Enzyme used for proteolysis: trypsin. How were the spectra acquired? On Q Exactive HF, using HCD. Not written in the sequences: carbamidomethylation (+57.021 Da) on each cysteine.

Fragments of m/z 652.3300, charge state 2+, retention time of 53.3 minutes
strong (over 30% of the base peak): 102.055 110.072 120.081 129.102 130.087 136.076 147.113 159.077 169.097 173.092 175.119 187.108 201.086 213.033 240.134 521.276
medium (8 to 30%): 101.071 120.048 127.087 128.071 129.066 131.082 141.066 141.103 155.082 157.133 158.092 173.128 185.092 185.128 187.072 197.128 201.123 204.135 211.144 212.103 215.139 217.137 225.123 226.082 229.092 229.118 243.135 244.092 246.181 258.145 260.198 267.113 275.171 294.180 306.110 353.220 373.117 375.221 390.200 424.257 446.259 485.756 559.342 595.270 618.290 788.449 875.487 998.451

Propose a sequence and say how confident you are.
AENNSTQLADLK
How sure: secure, 99%
Other possibilities: none found

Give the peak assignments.
101.071 is Imm-Q; 102.055 is Imm-E; 129.102 is y1-H2O; 130.087 is y1-NH3; 147.113 is y1; 173.092 is a2; 201.086 is b2; 260.198 is y2; 375.221 is y3; 446.259 is y4; 559.342 is y5; 788.449 is y7; 875.487 is y8

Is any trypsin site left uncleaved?
Missed sites: 0.

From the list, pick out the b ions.
b2.

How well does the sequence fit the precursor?
Using the theoretical m/z of 652.3281, one obtains an error of +3.0 ppm.